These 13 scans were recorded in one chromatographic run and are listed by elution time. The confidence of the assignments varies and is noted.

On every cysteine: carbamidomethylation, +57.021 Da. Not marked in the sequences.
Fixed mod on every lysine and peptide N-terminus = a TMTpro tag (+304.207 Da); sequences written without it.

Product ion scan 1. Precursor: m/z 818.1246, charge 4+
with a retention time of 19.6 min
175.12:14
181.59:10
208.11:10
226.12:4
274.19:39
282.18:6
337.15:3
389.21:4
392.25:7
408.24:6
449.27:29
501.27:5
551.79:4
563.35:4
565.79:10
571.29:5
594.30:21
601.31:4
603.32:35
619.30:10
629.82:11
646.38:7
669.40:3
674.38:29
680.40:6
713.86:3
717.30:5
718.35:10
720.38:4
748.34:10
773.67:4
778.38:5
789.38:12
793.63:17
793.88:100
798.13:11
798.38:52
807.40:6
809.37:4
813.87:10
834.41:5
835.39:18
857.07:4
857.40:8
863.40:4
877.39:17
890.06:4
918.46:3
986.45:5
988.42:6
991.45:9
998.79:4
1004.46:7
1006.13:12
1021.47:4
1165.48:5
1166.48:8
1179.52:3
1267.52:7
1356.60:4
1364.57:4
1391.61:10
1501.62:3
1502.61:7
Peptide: RGPAEGEEAGPAERS[Phospho]PECSTVDGGSQVR [probable, 90%]; or RGPAEGEEAGPAERSPECS[Phospho]TVDGGSQVR [outside chance, 10%]
Elemental formula: C122[13C]7H211N40[15N]2O53PS
Order not shown by the fragments: R1-E5, G6-E7, P11-A12, P16-S19, T20-V21, G23-Q26
Peak assignments (top candidate):
175.12,y1
274.19,y2
603.32,y6
718.35,y7
918.46,y9
1391.61,y13
408.24,b5 2+
501.27,b7 2+
565.79,b8 2+
601.31,b9 2+
629.82,b10 2+
713.86,b12 2+
778.38,b13 2+
571.29,b14 3+
1021.47,y20-H3PO4 2+
669.40,b4-NH3
793.63,parent-H3PO4 4+
813.87,parent-NH3 4+
226.12,int. GPA

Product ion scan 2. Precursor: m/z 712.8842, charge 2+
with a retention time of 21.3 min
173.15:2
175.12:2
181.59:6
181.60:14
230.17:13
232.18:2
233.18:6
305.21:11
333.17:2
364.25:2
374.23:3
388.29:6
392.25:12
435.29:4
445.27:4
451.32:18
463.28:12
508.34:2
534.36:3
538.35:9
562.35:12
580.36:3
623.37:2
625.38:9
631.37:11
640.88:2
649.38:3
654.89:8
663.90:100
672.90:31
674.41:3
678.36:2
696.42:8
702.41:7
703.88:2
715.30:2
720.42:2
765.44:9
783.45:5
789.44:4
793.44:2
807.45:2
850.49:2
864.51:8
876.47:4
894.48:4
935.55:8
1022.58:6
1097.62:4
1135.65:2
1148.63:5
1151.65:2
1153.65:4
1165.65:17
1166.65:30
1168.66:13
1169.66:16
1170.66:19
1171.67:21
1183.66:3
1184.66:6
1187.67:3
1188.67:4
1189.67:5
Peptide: SAVS[Phospho]ASSK [probable, 95%]
Elemental formula: C45[13C]14H104N11[15N]4O22P
Order not shown by the fragments: none
Peak assignments:
451.32,y1
538.35,y2
625.38,y3
696.42,y4
392.25,b1
463.28,b2
562.35,b3
765.44,y5-H3PO4
864.51,y6-H3PO4
935.55,y7-H3PO4
445.27,b2-H2O
631.37,b4-H3PO4
702.41,b5-H3PO4
789.44,b6-H3PO4
876.47,b7-H3PO4
364.25,a1
435.29,a2
534.36,a3
663.90,parent-H3PO4 2+
703.88,parent-H2O 2+
305.21,intact tag

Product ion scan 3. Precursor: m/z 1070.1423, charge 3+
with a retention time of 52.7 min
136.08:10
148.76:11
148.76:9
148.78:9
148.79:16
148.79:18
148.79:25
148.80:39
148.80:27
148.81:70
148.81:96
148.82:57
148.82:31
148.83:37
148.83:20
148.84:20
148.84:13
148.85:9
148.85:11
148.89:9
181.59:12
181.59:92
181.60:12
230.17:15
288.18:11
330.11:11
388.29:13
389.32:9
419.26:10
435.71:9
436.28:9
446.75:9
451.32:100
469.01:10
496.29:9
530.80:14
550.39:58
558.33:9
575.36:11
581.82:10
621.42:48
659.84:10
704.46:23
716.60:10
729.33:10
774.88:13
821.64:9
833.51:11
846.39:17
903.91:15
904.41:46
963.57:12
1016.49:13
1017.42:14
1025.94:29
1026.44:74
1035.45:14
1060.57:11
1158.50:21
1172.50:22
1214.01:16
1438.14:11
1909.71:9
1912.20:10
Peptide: NRPGYVS[Phospho]EEEEDDEDYEM[Oxidation]AVK [secure, 99%]
Elemental formula: C120[13C]14H205N28[15N]4O54PS
Order not shown by the fragments: P3-Y5, E8-E14, Y16-M18
Peak assignments:
451.32,y1
550.39,y2
621.42,y3
1060.57,y6
1025.94,y14 2+
419.26,b1
575.36,b2
288.18,b2 2+
446.75,b5 2+
496.29,b6 2+
1017.42,b14 2+
704.46,y4-CH4SO
833.51,y5-CH4SO
558.33,b2-NH3
659.84,b9-H3PO4 2+
846.39,b12-H3PO4 2+
903.91,b13-H3PO4 2+
136.08,immonium Y

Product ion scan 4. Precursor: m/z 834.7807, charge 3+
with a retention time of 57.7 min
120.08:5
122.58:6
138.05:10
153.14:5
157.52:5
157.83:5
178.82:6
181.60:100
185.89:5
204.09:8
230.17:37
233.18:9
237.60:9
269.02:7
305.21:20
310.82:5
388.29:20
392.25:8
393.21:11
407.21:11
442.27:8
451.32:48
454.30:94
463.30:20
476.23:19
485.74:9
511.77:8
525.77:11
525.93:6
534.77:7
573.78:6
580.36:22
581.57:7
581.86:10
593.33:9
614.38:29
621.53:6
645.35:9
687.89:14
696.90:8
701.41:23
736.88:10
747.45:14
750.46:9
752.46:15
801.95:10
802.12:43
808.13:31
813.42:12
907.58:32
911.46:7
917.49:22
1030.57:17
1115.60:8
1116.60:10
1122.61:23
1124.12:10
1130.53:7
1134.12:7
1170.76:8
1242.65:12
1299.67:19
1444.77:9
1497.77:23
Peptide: SKT[Phospho]PTGPDLDTSYK [secure, 98%]
Elemental formula: C89[13C]21H180N19[15N]6O37P
Order not shown by the fragments: K2-T3, P4-T5, P7-D8, D10-T11
Peak assignments:
451.32,y1
614.38,y2
701.41,y3
917.49,y5
1030.57,y6
1242.65,y8
1299.67,y9
1497.77,y11
392.25,b1
736.88,b8 2+
907.58,b3-H3PO4
454.30,b3-H3PO4 2+
593.33,b5-H2O 2+
581.86,b6-H3PO4 2+
687.89,b8-H3PO4 2+
801.95,b10-H3PO4 2+
802.12,parent-H3PO4 3+
305.21,intact tag

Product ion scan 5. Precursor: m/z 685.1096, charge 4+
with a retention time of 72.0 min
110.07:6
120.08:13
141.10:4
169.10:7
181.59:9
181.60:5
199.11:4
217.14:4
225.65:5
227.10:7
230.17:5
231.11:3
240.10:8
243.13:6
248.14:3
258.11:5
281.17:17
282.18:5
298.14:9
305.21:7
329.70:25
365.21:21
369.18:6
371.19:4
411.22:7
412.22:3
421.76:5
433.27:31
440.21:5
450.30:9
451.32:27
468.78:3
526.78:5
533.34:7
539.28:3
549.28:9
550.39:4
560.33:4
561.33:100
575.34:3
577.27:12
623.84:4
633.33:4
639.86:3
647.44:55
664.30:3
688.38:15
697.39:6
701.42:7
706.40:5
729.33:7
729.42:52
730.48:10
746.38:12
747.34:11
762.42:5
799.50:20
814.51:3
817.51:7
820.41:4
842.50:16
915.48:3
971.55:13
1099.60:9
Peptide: QQPALEQFPEAAAHST[Phospho]PVK [probable, 90%]; or QQPALEQFPEAAAHS[Phospho]TPVK [outside chance, 10%]
Elemental formula: C107[13C]14H192N27[15N]4O38P
Order not shown by the fragments: P3-A4, P9-E10, S15-T16
Peak assignments (top candidate):
451.32,y1
550.39,y2
647.44,y3
915.48,y5
526.78,y6 2+
633.33,y9 2+
746.38,y11 2+
433.27,b1
561.33,b2
729.42,b4
842.50,b5
971.55,b6
1099.60,b7
730.48,y4-H3PO4
817.51,y5-H3PO4
697.39,y11-H3PO4 2+
533.34,a2
701.42,a4
814.51,a5
141.10,int. PA-CO
169.10,int. PA
199.11,int. PE-CO
227.10,int. PE
240.10,int. EQ-H2O
243.13,int. LE
258.11,int. EQ
282.18,int. PAL
298.14,int. PEA
369.18,int. PEAA
371.19,int. LEQ
411.22,int. PALE
440.21,int. PEAAA
539.28,int. PALEQ
577.27,int. PEAAAH
110.07,immonium H
120.08,immonium F
305.21,intact tag

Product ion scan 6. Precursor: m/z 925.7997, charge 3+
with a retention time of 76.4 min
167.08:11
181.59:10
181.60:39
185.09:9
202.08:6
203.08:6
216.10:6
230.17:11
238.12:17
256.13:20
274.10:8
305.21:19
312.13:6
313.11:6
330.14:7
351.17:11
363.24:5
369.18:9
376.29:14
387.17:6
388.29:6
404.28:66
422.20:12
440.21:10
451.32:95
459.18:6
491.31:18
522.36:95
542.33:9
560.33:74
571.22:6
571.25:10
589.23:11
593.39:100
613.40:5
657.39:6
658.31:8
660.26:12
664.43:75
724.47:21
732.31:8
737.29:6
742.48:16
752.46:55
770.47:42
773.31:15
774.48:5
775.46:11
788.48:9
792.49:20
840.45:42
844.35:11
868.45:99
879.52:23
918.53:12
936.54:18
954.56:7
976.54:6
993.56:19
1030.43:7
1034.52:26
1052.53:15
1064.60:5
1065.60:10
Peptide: VSS[Phospho]PLPSPSAMSDAANSQAAAK [secure, 98%]
Elemental formula: C102[13C]14H194N27[15N]4O42PS
Order not shown by the fragments: P4-L5, P6-S7, P8-A14
Peak assignments:
451.32,y1
522.36,y2
593.39,y3
664.43,y4
792.49,y5
879.52,y6
993.56,y7
1064.60,y8
404.28,b1
491.31,b2
658.31,b3
868.45,b5
1052.53,b7
775.46,y5-NH3
976.54,y7-NH3
560.33,b3-H3PO4
657.39,b4-H3PO4
770.47,b5-H3PO4
954.56,b7-H3PO4
1034.52,b7-H2O
376.29,a1
840.45,a5
167.08,int. PS-H2O
185.09,int. PS
202.08,int. NS
203.08,int. AM
216.10,int. SQ
238.12,int. PSA-H2O
256.13,int. PSA
274.10,int. SDA
312.13,int. NSQ-H2O
330.14,int. NSQ
369.18,int. PSPS
387.17,int. PSAM
440.21,int. PSPSA
571.25,int. PSPSAM
589.23,int. PSAMSD
305.21,intact tag

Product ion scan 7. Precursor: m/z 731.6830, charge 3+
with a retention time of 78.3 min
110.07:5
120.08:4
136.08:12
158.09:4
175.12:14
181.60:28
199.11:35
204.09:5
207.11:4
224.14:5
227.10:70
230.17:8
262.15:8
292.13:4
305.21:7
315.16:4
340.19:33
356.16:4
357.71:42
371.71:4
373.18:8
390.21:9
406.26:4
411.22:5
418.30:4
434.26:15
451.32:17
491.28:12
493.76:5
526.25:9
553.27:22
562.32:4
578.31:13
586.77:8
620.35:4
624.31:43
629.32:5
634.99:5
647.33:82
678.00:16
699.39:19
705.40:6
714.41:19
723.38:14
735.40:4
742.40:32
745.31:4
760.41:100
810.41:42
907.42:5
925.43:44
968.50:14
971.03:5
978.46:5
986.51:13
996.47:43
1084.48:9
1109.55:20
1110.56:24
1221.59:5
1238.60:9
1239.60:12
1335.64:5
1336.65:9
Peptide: EGSS[Phospho]IPELADSVAYQSR [secure, 98%]
Elemental formula: C84[13C]7H147N22[15N]2O36P
Order not shown by the fragments: none
Peak assignments:
175.12,y1
262.15,y2
390.21,y3
553.27,y4
624.31,y5
723.38,y6
810.41,y7
925.43,y8
996.47,y9
1109.55,y10
1238.60,y11
1335.64,y12
434.26,b1
491.28,b2
578.31,b3
745.31,b4
1084.48,b7
158.09,y1-NH3
373.18,y3-NH3
907.42,y8-H2O
978.46,y9-H2O
647.33,b4-H3PO4
760.41,b5-H3PO4
986.51,b7-H3PO4
406.26,a1
199.11,int. PE-CO
227.10,int. PE
292.13,int. YQ
340.19,int. IPE
411.22,int. PELA
526.25,int. PELAD
136.08,immonium Y
305.21,intact tag
1110.56,y10 isotope
1239.60,y11 isotope

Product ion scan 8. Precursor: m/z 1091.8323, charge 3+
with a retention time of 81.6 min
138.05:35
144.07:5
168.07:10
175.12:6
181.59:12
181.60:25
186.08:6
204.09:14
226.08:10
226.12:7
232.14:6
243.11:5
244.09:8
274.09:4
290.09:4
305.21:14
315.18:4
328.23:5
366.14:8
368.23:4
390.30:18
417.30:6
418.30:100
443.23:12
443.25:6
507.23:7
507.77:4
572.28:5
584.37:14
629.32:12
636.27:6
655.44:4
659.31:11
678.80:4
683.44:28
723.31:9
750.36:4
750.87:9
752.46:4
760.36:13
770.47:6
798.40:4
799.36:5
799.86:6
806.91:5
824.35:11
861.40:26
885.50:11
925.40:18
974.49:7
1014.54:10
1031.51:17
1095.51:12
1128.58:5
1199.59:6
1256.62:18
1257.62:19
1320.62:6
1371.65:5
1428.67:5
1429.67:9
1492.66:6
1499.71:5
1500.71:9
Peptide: LPS[Phospho]VSDENENQLAGDGPAGLTTSEGAM[Oxidation]GR [probable, 85%]; or LPSVS[Phospho]DENENQLAGDGPAGLTTSEGAM[Oxidation]GR [outside chance, 10%]
Elemental formula: C124[13C]7H215N36[15N]2O55PS
Order not shown by the fragments: P2-A13, G14-D15, G16-A18, G19-L20, G25-M27
Peak assignments (top candidate):
175.12,y1
232.14,y2
507.23,y5
636.27,y6
723.31,y7
824.35,y8
925.40,y9
1095.51,y11
1320.62,y14
1492.66,y16
418.30,b1
315.18,y3-CH4SO
443.23,y5-CH4SO
572.28,y6-CH4SO
659.31,y7-CH4SO
760.36,y8-CH4SO
861.40,y9-CH4SO
974.49,y10-CH4SO
1031.51,y11-CH4SO
1199.59,y13-CH4SO
1256.62,y14-CH4SO
1371.65,y15-CH4SO
1428.67,y16-CH4SO
584.37,b3-H3PO4
683.44,b4-H3PO4
770.47,b5-H3PO4
885.50,b6-H3PO4
1014.54,b7-H3PO4
1128.58,b8-H3PO4
1257.62,b9-H3PO4
1499.71,b11-H3PO4
390.30,a1
226.08,int. EN-H2O
226.12,int. GPA
243.11,int. NQ
244.09,int. EN
305.21,intact tag
1429.67,y16-CH4SO isotope
1500.71,b11-H3PO4 isotope

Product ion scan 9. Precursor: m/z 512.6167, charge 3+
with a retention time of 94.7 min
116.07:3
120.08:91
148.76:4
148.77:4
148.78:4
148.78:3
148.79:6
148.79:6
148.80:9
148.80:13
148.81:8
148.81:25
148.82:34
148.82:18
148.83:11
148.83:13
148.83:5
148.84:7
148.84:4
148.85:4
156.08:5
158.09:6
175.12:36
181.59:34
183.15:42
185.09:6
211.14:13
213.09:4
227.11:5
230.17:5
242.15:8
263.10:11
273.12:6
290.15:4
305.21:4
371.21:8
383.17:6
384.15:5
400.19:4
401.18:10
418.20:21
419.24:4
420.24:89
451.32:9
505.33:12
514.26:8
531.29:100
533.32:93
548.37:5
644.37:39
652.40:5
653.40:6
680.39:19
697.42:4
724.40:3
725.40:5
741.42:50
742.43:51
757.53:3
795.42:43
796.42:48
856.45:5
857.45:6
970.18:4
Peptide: DLFDPIIQDR [secure, 99%]
Elemental formula: C63[13C]7H111N15[15N]2O21
Order not shown by the fragments: none
Peak assignments:
175.12,y1
290.15,y2
418.20,y3
531.29,y4
644.37,y5
741.42,y6
371.21,y6 2+
856.45,y7
420.24,b1
533.32,b2
680.39,b3
795.42,b4
158.09,y1-NH3
273.12,y2-NH3
400.19,y3-H2O
401.18,y3-NH3
514.26,y4-NH3
724.40,y6-NH3
505.33,a2
652.40,a3
183.15,int. PI-CO
185.09,int. DP-CO
211.14,int. PI
213.09,int. DP
242.15,int. IQ
263.10,int. FD
120.08,immonium F
305.21,intact tag

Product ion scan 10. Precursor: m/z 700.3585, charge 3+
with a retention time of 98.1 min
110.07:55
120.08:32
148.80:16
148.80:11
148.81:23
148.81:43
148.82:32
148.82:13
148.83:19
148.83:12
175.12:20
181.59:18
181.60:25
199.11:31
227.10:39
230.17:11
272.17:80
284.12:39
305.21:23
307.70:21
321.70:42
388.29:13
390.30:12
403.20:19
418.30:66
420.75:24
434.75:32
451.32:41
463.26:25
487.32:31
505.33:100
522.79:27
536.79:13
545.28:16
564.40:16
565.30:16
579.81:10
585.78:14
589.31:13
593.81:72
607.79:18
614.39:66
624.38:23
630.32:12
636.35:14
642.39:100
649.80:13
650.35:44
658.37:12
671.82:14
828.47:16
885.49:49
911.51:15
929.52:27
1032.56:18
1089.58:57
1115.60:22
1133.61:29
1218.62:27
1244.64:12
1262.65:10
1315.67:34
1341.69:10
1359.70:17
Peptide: LSHPEGFGGLIFTS[Phospho]PR [probable, 90%]; or LSHPEGFGGLIFT[Phospho]SPR [outside chance, 5%]
Elemental formula: C87[13C]7H145N22[15N]2O28P
Order not shown by the fragments: P4-E5, I11-S14
Peak assignments (top candidate):
175.12,y1
272.17,y2
418.30,b1
505.33,b2
642.39,b3
321.70,b3 2+
434.75,b5 2+
463.26,b6 2+
536.79,b7 2+
565.30,b8 2+
593.81,b9 2+
650.35,b10 2+
589.31,y5-H3PO4
929.52,y9-H3PO4
1133.61,y11-H3PO4
607.79,y11-NH3 2+
1262.65,y12-H3PO4
671.82,y12-H2O 2+
1359.70,y13-H3PO4
487.32,b2-H2O
624.38,b3-H2O
390.30,a1
614.39,a3
199.11,int. PE-CO
227.10,int. PE
284.12,int. PEG
110.07,immonium H
120.08,immonium F
305.21,intact tag

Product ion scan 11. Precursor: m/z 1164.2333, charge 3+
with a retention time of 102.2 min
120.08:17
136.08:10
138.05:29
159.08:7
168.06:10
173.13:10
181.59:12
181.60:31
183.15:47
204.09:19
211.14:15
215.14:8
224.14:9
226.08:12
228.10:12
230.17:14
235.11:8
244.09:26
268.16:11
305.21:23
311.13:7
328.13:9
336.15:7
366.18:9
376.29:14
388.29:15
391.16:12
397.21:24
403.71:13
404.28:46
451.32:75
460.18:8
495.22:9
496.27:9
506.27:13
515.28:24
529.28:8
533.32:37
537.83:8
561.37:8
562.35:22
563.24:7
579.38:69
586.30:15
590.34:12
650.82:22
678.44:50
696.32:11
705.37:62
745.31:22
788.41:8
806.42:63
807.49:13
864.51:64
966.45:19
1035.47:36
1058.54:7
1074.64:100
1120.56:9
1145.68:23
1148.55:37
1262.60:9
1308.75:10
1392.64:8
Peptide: VEGDTCS[Phospho]LNEFSITGSTYAPIGEVQK [secure, 99%]
Elemental formula: C136[13C]14H239N32[15N]4O54PS
Order not shown by the fragments: S7-T17, P20-I21
Peak assignments:
451.32,y1
579.38,y2
678.44,y3
807.49,y4
864.51,y5
1074.64,y7
537.83,y7 2+
1145.68,y8
1308.75,y9
404.28,b1
533.32,b2
590.34,b3
705.37,b4
806.42,b5
966.45,b6
561.37,y2-H2O
788.41,b5-H2O
1035.47,b7-H3PO4
1148.55,b8-H3PO4
1262.60,b9-H3PO4
376.29,a1
562.35,a3
159.08,int. TG
183.15,int. PI-CO
211.14,int. PI
215.14,int. IT
226.08,int. NE-H2O
235.11,int. FS
244.09,int. NE
268.16,int. PIG
336.15,int. TYA
391.16,int. NEF
397.21,int. PIGE
496.27,int. PIGEV
120.08,immonium F
136.08,immonium Y
305.21,intact tag

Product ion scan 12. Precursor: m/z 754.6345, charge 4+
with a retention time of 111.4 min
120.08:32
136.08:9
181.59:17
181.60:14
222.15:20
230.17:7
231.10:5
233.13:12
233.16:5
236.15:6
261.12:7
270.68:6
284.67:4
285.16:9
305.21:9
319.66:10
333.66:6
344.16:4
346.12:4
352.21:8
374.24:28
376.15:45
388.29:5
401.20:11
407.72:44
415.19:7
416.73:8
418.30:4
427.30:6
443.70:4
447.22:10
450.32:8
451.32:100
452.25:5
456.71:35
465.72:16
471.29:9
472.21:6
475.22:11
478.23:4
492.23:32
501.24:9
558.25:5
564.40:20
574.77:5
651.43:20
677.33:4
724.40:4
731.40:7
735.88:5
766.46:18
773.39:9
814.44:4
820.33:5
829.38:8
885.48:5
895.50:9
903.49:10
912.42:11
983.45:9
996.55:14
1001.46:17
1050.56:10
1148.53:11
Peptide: S[Phospho]PPYTAFLGNLPYDVTEDSIK [secure, 99%]
Elemental formula: C123[13C]14H210N25[15N]4O44P
Order not shown by the fragments: P2-Y4, T5-A6, L8-L11, P12-V15
Peak assignments:
451.32,y1
564.40,y2
651.43,y3
766.46,y4
895.50,y5
996.55,y6
735.88,y10 2+
472.21,b1
829.38,b4
1001.46,b6
1148.53,b7
471.29,b2-H3PO4
731.40,b4-H3PO4
912.42,b5-H2O
903.49,b6-H3PO4
983.45,b6-H2O
1050.56,b7-H3PO4
231.10,int. TE
233.13,int. PY-CO
261.12,int. PY
285.16,int. LGN
346.12,int. TED
376.15,int. PYD
475.22,int. PYDV
677.33,int. PPYTAF
120.08,immonium F
136.08,immonium Y
305.21,intact tag

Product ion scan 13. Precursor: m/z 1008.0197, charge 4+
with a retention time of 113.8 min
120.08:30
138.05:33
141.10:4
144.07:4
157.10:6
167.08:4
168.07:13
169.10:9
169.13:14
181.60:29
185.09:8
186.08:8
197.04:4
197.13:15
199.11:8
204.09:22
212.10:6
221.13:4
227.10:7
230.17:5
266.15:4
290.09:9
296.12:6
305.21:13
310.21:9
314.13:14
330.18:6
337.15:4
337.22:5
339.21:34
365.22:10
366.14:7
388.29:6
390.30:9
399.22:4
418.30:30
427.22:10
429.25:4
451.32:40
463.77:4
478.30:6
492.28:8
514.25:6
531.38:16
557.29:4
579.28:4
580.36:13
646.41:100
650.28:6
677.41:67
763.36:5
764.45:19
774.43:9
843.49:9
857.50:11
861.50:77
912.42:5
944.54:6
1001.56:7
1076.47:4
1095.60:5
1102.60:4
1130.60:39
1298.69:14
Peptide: ILDPNSGEPAPVLSS[Phospho]PTPTDLSTFLSFPSPEK [uncertain, 40%]; or ILDPNSGEPAPVLSSPT[Phospho]PTDLSTFLSFPSPEK [outside chance, 20%]; or ILDPNSGEPAPVLS[Phospho]SPTPTDLSTFLSFPSPEK [outside chance, 10%]; or ILDPNSGEPAPVLSSPTPTDLS[Phospho]TFLSFPSPEK [outside chance, 10%]
Peak assignments (top candidate):
451.32,y1
580.36,y2
677.41,y3
339.21,y3 2+
764.45,y4
861.50,y5
1095.60,y7
418.30,b1
531.38,b2
646.41,b3
857.50,b5
944.54,b6
1001.56,b7
1130.60,b8
1298.69,b10
843.49,y5-H2O
390.30,a1
1102.60,a8
141.10,int. PA-CO
157.10,int. PS-CO
167.08,int. PS-H2O
169.10,int. PA
169.13,int. PV-CO
185.09,int. PS
197.13,int. PV
199.11,int. PT
212.10,int. PN
227.10,int. EP
266.15,int. PAP
296.12,int. PTD-H2O
310.21,int. PVL
314.13,int. PTD
365.22,int. PAPV
427.22,int. PTDL
478.30,int. PAPVL
514.25,int. PTDLS
120.08,immonium F
305.21,intact tag

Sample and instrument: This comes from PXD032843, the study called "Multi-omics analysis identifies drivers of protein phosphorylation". Sample from Mus musculus. The study asks which genetic factors drive protein phosphorylation across genetically diverse mice. Heart, kidney and liver from one male and one female mouse of each of 58 Collaborative Cross strains were profiled for proteins, phosphopeptides and transcripts. Phosphorylation QTL were mapped and mediation analysis identified kinases and other regulators. Each run is a TMT multiplex of many mice. Conditions of this sample: strain: Collaborative Cross strains (mixed in multiplex); material: heart; treatment: fasted 6 hours; extract: Fe-NTA phosphopeptide enrichment; multiplexed samples: male and female mice of 58 Collaborative Cross strains plus pooled reference. The proteins underwent trypsin digestion. Fragmentation was carried out by HCD.